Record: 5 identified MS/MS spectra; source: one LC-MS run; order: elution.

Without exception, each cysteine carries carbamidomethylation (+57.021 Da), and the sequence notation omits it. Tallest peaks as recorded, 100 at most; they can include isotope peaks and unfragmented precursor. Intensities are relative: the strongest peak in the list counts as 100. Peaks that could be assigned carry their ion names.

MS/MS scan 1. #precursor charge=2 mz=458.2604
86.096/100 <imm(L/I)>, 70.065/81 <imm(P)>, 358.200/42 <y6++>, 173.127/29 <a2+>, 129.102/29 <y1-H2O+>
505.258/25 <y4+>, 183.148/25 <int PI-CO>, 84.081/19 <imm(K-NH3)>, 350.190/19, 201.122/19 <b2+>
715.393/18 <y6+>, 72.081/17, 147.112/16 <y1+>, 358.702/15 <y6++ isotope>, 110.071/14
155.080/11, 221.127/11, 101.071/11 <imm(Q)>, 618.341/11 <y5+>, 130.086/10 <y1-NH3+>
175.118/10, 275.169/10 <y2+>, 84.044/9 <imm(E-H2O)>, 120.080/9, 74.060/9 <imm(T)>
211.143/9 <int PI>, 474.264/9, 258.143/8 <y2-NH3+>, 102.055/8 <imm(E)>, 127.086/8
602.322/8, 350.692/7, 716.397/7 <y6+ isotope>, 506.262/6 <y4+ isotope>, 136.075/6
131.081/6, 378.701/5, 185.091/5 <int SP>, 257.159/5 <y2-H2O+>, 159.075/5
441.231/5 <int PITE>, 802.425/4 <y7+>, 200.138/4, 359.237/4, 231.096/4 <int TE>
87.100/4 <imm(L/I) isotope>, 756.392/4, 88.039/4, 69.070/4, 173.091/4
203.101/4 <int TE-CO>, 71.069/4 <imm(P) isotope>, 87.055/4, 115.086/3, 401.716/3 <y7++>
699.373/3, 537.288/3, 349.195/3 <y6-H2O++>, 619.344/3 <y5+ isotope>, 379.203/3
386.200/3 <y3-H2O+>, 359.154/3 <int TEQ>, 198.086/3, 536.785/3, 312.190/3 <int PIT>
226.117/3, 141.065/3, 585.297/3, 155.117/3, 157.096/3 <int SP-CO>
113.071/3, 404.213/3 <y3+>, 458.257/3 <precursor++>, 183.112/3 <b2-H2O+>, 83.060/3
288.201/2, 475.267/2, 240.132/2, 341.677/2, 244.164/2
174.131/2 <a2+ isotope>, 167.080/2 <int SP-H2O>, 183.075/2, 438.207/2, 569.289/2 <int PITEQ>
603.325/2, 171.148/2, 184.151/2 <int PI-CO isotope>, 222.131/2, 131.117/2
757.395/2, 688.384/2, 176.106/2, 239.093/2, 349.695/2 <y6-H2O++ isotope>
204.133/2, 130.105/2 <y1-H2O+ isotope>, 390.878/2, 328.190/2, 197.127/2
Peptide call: ISPITEQK
Chance of being right: 0.99
Formula: C40H70N10O14 | Calculated mass: 914.5073 Da | Precursor error: -1.1 ppm | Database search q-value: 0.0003 | Taxon: Sparus aurata

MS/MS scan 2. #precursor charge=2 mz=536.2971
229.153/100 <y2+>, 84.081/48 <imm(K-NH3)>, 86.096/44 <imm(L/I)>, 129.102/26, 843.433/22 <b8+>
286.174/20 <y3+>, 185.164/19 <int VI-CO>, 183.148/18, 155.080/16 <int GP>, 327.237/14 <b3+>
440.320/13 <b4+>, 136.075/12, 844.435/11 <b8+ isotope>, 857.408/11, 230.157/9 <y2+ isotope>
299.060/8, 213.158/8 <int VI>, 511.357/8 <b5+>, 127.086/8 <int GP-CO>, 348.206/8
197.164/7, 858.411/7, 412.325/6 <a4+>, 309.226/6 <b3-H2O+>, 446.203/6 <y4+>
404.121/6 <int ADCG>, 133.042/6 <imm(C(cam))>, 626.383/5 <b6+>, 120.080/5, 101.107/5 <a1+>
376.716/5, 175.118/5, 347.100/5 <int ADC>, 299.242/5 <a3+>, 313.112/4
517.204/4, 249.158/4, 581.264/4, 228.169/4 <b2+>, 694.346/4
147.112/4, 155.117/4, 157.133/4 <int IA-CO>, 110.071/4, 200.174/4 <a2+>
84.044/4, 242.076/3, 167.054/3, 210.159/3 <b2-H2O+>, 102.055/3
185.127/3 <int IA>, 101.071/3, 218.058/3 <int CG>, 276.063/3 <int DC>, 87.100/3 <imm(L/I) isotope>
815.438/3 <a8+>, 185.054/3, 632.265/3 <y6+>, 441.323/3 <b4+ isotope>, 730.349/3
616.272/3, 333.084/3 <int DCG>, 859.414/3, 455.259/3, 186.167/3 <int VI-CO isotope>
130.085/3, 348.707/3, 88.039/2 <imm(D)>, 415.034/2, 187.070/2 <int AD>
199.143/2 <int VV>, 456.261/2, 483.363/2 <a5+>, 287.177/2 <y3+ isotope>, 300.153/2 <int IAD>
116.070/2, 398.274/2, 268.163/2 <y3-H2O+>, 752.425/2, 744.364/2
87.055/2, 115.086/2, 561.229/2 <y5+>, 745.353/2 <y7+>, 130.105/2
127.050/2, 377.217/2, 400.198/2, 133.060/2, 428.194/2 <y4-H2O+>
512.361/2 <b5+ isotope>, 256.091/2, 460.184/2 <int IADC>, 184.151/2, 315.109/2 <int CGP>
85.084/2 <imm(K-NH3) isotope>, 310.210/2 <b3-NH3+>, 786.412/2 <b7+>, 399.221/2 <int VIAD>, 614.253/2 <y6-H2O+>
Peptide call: KVVIADCGPL
Chance of being right: 0.99
Formula: C47H82N12O14S | Calculated mass: 1070.5794 Da | Precursor error: +0.2 ppm | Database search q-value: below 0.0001 | Taxon: Sparus aurata

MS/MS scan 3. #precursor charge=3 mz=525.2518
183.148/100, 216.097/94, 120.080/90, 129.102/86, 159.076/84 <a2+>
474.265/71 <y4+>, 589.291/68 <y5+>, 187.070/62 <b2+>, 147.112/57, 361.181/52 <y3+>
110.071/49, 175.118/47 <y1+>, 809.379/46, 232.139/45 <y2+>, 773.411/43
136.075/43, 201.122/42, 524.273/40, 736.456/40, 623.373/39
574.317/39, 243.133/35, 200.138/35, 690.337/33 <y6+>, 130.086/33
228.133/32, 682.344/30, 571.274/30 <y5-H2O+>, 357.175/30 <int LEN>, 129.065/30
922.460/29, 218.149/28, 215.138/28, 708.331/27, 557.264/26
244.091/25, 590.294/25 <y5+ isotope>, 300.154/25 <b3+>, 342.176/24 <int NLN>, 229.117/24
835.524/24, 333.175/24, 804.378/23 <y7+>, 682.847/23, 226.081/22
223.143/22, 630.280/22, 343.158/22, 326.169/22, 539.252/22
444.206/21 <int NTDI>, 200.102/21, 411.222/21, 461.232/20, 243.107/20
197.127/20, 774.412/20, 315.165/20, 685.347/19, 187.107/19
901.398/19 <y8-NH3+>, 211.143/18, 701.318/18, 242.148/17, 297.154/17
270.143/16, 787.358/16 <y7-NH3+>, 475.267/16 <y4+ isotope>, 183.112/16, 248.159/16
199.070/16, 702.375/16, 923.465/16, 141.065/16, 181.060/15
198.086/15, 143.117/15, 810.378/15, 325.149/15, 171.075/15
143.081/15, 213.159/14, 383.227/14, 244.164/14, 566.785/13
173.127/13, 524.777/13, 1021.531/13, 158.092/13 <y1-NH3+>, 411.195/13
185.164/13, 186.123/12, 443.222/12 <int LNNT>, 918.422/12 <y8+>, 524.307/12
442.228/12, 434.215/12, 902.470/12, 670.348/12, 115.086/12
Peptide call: DALENLNNTDIEGR
Chance of being right: 0.99
Formula: C63H104N20O27 | Calculated mass: 1572.7380 Da | Precursor error: -2.8 ppm | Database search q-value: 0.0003 | Taxon: Sparus aurata
Likely interfering peptide: TNVLVLYTK, charge 2, m/z 525.81; its peaks: 147.112 = y1+, 216.097 = b2+, 248.159 = y2+, 315.165 = b3+, 411.222 = y3+, 524.307 = y4+, 623.373 = y5+, 736.456 = y6+, 835.524 = y7+

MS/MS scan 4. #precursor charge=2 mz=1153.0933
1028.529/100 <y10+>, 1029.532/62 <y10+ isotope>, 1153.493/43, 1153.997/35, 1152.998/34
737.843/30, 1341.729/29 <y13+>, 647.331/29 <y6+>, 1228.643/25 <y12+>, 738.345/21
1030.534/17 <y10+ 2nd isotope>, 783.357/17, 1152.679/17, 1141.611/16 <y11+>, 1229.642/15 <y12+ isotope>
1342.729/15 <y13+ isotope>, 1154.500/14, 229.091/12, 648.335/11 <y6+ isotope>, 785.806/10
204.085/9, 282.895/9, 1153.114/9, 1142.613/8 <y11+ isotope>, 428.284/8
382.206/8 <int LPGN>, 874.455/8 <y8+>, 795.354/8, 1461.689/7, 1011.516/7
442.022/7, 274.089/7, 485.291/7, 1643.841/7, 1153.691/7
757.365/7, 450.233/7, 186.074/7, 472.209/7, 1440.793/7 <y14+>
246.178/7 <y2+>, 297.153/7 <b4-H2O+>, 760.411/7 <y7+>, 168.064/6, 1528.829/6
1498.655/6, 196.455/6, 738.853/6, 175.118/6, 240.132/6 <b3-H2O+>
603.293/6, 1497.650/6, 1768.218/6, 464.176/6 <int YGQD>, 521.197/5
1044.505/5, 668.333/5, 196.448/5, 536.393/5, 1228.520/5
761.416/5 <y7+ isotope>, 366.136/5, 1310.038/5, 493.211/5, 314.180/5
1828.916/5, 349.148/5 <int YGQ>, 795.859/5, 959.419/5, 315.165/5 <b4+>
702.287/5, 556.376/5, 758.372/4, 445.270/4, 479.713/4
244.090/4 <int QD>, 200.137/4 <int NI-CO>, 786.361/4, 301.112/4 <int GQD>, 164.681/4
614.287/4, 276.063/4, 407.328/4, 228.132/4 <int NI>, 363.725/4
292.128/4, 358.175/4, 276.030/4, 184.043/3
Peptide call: GSLGYGQDSVLSLPGNIGTQDVK
Chance of being right: 0.90
Formula: C99H161N27O36 | Calculated mass: 2304.1598 Da | Precursor error: +5.3 ppm | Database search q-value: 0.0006 | Taxon: Sparus aurata

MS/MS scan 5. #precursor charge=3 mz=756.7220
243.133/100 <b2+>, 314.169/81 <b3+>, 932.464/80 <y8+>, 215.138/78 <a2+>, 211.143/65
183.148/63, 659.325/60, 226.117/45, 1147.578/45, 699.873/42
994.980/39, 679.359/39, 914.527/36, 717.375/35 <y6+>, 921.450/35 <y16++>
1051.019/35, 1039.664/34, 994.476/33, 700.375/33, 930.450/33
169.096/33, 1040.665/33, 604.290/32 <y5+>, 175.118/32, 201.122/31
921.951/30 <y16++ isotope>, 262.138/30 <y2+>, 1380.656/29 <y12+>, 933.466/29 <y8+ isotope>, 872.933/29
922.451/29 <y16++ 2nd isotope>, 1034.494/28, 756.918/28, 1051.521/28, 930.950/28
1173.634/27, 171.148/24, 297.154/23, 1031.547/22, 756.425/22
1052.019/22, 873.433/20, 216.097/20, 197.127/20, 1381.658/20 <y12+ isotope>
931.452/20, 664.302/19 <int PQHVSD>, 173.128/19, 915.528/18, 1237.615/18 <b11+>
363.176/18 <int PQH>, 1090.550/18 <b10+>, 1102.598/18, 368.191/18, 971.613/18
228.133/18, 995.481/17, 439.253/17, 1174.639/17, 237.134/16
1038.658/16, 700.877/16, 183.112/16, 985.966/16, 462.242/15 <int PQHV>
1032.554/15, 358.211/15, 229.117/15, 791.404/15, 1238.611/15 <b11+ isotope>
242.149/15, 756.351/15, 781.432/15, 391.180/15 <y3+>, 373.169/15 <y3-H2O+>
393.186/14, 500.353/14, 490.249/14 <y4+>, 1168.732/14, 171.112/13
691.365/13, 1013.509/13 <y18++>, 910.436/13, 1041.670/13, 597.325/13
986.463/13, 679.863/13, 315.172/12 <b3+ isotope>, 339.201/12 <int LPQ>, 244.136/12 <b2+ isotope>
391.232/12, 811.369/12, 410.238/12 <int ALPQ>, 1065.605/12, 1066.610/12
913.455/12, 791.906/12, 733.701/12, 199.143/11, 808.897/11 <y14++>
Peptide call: LEALPQHVSDFVSQLNVEDK
Chance of being right: 0.99
Formula: C100H158N26O34 | Calculated mass: 2267.1434 Da | Precursor error: +0.3 ppm | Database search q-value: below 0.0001 | Taxon: Sparus aurata

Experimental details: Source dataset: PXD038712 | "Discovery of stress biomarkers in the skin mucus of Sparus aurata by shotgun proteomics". This one is from Sparus aurata. Experimental condition: material: skin mucus; treatment: hypoxia. Protein cleavage by trypsin. The instrument used was Q Exactive.